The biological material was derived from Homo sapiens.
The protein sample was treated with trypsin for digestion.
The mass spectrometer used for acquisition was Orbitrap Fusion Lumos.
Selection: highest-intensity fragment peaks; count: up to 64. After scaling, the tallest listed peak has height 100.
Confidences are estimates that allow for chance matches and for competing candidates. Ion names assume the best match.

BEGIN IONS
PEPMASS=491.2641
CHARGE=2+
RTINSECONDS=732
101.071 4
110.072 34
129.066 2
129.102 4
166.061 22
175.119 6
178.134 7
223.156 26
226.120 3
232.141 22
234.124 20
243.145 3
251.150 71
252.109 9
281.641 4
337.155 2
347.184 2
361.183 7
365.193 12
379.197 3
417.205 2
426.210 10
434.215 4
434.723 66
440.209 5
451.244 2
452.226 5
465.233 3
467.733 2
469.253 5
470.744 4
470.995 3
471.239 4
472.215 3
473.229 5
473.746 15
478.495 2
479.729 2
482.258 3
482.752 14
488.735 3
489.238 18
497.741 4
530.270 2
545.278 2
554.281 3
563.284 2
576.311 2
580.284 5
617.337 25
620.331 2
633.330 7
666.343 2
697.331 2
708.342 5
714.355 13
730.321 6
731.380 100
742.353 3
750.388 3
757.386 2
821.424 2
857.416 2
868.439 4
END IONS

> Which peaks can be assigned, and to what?
175.119 (y1+) | 232.141 (y2+) | 361.183 (y3+) | 489.238 (y4+) | 617.337 (y5+) | 731.380 (y6+) | 868.439 (y7+) | 434.723 (y7++) | 251.150 (b2+) | 365.193 (b3+) | 750.388 (b6+) | 472.215 (y4-NH3+) | 714.355 (y6-NH3+) | 426.210 (y7-NH3++) | 347.184 (b3-H2O+) | 223.156 (a2+) | 482.258 (precursor-H2O++) | 482.752 (precursor-NH3++) | 243.145 (int NK) | 252.109 (int HN) | 101.071 (imm(Q)) | 110.072 (imm(H))

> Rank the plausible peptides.
LHNKQEGR (99%)

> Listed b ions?
b2, b3 and b6.

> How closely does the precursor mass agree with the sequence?
Calculated m/z 491.2649 implies an error of -1.6 ppm.

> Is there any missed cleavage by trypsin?
Cleavage was missed after K4, for a total of 1.

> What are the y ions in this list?
y1, y2, y3, y4, y5, y6 and y7.